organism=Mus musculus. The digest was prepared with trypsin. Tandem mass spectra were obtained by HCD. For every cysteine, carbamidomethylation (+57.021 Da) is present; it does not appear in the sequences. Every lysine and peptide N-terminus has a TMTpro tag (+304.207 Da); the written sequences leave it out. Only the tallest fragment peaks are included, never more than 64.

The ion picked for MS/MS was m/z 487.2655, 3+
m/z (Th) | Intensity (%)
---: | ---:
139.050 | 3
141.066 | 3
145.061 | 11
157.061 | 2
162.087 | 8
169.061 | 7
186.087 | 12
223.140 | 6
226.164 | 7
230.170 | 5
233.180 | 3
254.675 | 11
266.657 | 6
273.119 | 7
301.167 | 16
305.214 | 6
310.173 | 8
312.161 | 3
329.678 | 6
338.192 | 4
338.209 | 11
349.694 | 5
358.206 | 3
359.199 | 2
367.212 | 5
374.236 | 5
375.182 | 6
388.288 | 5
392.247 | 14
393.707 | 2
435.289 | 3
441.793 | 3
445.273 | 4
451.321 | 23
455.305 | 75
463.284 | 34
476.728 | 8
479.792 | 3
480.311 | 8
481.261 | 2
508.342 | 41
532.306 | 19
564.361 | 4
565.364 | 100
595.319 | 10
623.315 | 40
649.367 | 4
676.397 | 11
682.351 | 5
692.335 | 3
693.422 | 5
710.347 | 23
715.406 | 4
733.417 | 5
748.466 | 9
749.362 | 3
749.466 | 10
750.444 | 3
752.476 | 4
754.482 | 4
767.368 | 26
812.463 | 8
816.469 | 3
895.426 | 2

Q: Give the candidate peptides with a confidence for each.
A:
  SACSGQGGK	99%

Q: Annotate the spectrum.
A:
- 451.321: y1
- 226.164: y1²⁺
- 508.342: y2
- 254.675: y2²⁺
- 565.364: y3
- 693.422: y4
- 750.444: y5
- 392.247: b1
- 463.284: b2
- 623.315: b3
- 710.347: b4
- 767.368: b5
- 895.426: b6
- 676.397: y4-NH3
- 733.417: y5-NH3
- 367.212: y5-NH3²⁺
- 445.273: b2-H2O
- 692.335: b4-H2O
- 749.362: b5-H2O
- 435.289: a2
- 595.319: a3
- 682.351: a4
- 481.261: precursor-H2O³⁺
- 145.061: int SG
- 186.087: int GQ
- 273.119: int SGQ
- 305.214: intact tag

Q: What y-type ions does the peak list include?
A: y1, y2, y3, y4 and y5.